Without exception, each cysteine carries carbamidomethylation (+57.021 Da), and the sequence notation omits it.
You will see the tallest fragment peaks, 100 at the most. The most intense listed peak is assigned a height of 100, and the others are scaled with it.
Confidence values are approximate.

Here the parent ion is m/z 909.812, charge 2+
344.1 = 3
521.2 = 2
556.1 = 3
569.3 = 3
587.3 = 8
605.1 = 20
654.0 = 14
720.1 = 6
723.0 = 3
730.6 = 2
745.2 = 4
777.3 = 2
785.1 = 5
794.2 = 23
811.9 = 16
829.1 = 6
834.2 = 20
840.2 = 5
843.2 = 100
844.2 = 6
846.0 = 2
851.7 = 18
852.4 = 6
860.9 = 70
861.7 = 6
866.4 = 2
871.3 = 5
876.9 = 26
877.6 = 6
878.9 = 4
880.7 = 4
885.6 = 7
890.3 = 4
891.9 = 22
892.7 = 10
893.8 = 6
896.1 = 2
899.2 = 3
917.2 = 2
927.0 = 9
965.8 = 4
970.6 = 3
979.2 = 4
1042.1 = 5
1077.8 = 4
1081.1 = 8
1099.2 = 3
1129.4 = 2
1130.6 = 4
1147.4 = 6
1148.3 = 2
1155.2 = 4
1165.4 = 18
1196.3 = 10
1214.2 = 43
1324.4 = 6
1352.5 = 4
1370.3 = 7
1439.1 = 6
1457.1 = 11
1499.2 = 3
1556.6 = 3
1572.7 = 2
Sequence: FTLSGVDGDSWS(+79.97)S(+79.97)GED
Estimated confidence: very strong
PTMs: phosphorylation on S12 and phosphorylation on S13 | Chemical formula: C70H101N17O36P2 | Calculated mass: 1817.6070 Da | Explained intensity: 42% | Precursor neutral mass: 1817.609 Da | Order not shown by the fragments: F1-L3, G5-V6, S12-G14, E15-D16
Peak assignments: 860.9: precursor-H3PO4++, 1214.2: y10, 605.1: b6, 1165.4: b11, 654.0: y5, 1457.1: y13, 1196.3: y10-H2O, 927.0: y7, 1081.1: y9-H2O, 587.3: b6-H2O, 1370.3: y12, 720.1: b7, 1147.4: b11-H2O, 829.1: y7-H3PO4, 1042.1: y8, 840.2: y6, 979.2: b10, 344.1: b3-H2O, 1099.2: y9, 556.1: y5-H3PO4, 1556.6: b14, 777.3: b8, 1148.3: b11-H2O M+1

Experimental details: Sample species: Mus musculus. The study asks whether chitinase-like protein 3 (CHIL3), secreted by endothelial colony-forming cells, acts as a niche factor for neural stem cells. Mouse secondary neurospheres were cultured with recombinant CHIL3 or with control medium plus FGF-2 and EGF for 3 or 7 days, and their phosphoproteomes were compared by label-free nanoLC-MS/MS. The sample: material: secondary neurospheres (neural stem cells). Protease for the digest: trypsin. Data were collected on LTQ Orbitrap. Expect fragment mass errors of up to 0.5 m/z.